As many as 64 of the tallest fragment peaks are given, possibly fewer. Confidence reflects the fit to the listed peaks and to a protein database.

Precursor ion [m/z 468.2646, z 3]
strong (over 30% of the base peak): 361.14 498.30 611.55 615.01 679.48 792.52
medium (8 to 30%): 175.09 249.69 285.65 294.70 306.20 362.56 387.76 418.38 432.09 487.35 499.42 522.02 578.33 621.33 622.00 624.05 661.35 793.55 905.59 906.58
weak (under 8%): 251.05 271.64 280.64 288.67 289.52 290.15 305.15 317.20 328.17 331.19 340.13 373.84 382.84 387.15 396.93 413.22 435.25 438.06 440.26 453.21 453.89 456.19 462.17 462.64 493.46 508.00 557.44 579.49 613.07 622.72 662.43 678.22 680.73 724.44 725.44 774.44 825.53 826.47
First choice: [TMTpro]-LC[Carbamidomethyl]TILHADR
Assignment confidence: 99%
Chemical formula: C54[13C]7H104N16[15N]2O17S | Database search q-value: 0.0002 | Protein: Rod cGMP-specific 3',5'-cyclic phosphodiesterase subunit beta (Pde6b, P23440) | Protein positions: 83-91 | Protein's organism: Mus musculus | Order taken from the database: none
Labelled peaks: 175.09 = y1 +R, 290.15 = y2 +D, 361.14 = y3 +A, 498.30 = y4 +H, 249.69 = y4++, 611.55 = y5 +L, 306.20 = y5++, 724.44 = y6 +I, 362.56 = y6++, 825.53 = y7 +T, 493.46 = y8++ +C[Carbamidomethyl], 418.38 = b1 +[TMTpro]-L, 578.33 = b2 +C[Carbamidomethyl], 679.48 = b3 +T, 792.52 = b4 +I, 396.93 = b4++, 905.59 = b5 +L, 522.02 = b6++ +H, 557.44 = b7++ +A, 615.01 = b8++ +D, 661.35 = b3-H2O, 387.76 = b4-H2O++, 499.42 = y4 isotope, 579.49 = b2 isotope, 662.43 = b3-H2O isotope, 725.44 = y6 isotope, 793.55 = b4 isotope, 826.47 = y7 isotope, 906.58 = b5 isotope

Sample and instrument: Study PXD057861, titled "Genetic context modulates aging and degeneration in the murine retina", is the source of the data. The sample originates from Mus musculus. Sample conditions: material: retina; mixed conditions: nine mouse strains at 4, 12 and 18 months, both sexes, plus pooled carrier channel. The digestion used trypsin. Note that the data were acquired on Orbitrap Eclipse with CID fragmentation. Fragment m/z values are accurate only to about 0.5.